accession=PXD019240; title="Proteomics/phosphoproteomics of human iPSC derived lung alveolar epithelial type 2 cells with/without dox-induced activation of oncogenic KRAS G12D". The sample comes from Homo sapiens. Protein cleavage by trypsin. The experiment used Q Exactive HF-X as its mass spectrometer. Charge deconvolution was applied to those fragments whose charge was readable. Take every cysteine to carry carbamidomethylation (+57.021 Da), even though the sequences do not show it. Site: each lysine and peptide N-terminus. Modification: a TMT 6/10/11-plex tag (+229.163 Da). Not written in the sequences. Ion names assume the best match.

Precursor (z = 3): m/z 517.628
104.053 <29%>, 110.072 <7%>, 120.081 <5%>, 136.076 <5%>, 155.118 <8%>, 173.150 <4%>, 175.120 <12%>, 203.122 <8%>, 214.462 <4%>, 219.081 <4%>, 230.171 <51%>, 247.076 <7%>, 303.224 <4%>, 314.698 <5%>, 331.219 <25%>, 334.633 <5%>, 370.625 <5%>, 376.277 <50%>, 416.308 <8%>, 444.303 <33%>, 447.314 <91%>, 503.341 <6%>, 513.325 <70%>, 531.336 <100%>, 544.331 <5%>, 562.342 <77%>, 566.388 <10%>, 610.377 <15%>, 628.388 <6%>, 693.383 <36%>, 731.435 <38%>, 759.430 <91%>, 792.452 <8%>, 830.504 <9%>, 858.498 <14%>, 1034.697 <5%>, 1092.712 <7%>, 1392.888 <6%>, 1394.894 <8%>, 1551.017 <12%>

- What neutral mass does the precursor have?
  1549.862 Da, obtained as 3 × (m/z − 1.00728).

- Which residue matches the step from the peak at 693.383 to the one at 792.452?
  The distance between the peaks is 99.069, which fits the residue mass of valine (V), 99.068.

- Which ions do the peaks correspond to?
  376.277 [y1], 447.314 [y2], 562.342 [y3], 693.383 [y4], 792.452 [y5], 331.219 [b1], 444.303 [b2], 531.336 [b3], 628.388 [b4], 759.430 [b5], 858.498 [b6], 544.331 [y3-H2O], 513.325 [b3-H2O], 610.377 [b4-H2O], 303.224 [a1], 416.308 [a2], 503.341 [a3], 731.435 [a5], 830.504 [a6], 219.081 [internal-MD-CO], 247.076 [internal-MD], 104.053 [imm. M], 230.171 [whole tag]

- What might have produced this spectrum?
  TISPMVMDAK (confidence 0.99)

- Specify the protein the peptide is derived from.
  Vinculin (VCL, P18206), residues 793 to 802.

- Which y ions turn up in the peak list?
  y1, y2, y3, y4 and y5.

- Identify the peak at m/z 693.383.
  At m/z 693.383 the ion is y4, which denotes the last 4 residues (MDAK), charge 1+.

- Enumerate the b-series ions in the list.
  b1, b2, b3, b4, b5 and b6.